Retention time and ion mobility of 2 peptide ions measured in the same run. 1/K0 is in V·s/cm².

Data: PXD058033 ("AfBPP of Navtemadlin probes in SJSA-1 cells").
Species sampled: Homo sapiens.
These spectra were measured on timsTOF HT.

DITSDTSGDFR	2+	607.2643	7.6	0.925
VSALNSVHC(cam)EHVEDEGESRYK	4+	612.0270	6.3	0.915